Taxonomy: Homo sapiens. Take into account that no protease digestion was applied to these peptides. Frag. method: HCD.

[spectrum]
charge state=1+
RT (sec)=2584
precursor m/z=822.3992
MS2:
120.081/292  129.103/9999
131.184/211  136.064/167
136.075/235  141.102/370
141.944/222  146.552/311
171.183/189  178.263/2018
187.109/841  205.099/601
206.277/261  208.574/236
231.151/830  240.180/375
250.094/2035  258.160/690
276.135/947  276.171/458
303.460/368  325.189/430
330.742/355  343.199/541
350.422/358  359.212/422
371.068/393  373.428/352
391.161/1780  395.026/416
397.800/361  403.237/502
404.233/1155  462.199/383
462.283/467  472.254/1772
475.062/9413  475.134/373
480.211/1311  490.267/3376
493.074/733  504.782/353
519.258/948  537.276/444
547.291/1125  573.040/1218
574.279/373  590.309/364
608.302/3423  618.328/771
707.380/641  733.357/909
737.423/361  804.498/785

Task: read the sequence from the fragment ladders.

Precursor m/z 822.3992, charge 1+, neutral mass 821.392 Da.

y series (read from the C-terminus; start 19.018, water plus a proton):
y(n) 480.211: +461.193 = an unread stretch
y(n) 608.302: +128.091 = K
y(n) 707.380: +99.078 = V
Gap from the last y ion to MH+: 115.02 = D

Beginning at a proton (1.007), read the b ions from the N-terminus:
b(n) 343.199: +342.192 = perhaps R + W (order unknown)
b(n) 490.267: +147.068 = F
b(n) 547.291: +57.024 = G
b(n) 618.328: +71.037 = A
b(n) 733.357: +115.029 = D
Subtracting water and the last b ion from MH+: 71.03 = A

The peptide matched here is DVKFGADA; its mass is calculated as 821.392 Da.

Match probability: 0.99
Peak identities:
- 120.081: immonium F
- 187.109: a(2)
- 276.135: int FGA
- 343.199: b(3)
- 391.161: int FGAD
- 404.233: int KFGA
- 462.199: y(5)-H2O
- 472.254: b(4)-H2O
- 480.211: y(5)
- 490.267: b(4)
- 547.291: b(5)
- 608.302: y(6)
- 618.328: b(6)
- 707.380: y(7)
- 733.357: b(7)